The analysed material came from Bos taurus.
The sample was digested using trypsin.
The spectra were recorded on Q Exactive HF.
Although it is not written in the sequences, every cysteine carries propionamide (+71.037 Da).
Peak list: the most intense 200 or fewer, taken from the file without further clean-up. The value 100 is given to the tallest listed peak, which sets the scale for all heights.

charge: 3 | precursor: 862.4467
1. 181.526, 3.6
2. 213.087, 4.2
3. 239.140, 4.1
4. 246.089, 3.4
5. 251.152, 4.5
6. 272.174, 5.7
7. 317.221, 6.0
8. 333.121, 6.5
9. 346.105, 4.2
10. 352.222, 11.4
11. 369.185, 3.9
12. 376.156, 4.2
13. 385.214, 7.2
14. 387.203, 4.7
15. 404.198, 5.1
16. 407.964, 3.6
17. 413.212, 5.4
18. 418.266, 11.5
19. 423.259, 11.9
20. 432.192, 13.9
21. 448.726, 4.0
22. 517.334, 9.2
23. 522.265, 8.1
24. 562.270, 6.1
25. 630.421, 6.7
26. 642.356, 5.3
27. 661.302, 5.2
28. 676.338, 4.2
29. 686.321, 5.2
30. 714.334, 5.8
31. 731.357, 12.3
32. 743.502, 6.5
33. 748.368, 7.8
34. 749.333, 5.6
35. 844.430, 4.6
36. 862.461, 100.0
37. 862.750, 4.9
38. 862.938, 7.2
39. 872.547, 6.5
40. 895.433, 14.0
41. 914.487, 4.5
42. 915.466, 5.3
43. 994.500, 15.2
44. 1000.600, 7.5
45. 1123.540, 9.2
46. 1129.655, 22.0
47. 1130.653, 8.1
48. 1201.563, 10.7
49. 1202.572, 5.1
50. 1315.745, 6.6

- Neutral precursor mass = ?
  Using (m/z − 1.00728) × 3, the mass is 2584.318 Da.

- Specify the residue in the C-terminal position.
  It is lysine (K).

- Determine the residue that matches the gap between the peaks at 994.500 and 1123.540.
  The gap equals 129.040 and corresponds to glutamate (E), which has a residue mass of 129.043.

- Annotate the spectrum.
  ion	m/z
y3 +GIK	317.221
y4 +T	418.266
y5 +V	517.334
y6 +L	630.421
y7 +I	743.502
y8 +E	872.547
y9 +Q	1000.600
y10 +E	1129.655
y12 +SV	1315.745
b2 +IH	251.152
b5 +AEA	522.265
b7 +PE	748.368
b8 +F	895.433
b9 +V	994.500
b10 +E	1123.540
b10++	562.270
int VEM(ox)	376.156
y10 M+1	1130.653

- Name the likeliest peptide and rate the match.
  IHAEAPEFVEM(ox)SVEQEILVTGIK, probability 0.99

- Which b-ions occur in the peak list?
  b2, b5, b7, b8, b9 and b10.

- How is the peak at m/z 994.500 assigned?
  That's b9 at m/z 994.500, in other words the first 9 residues (IHAEAPEFV), charge 1+.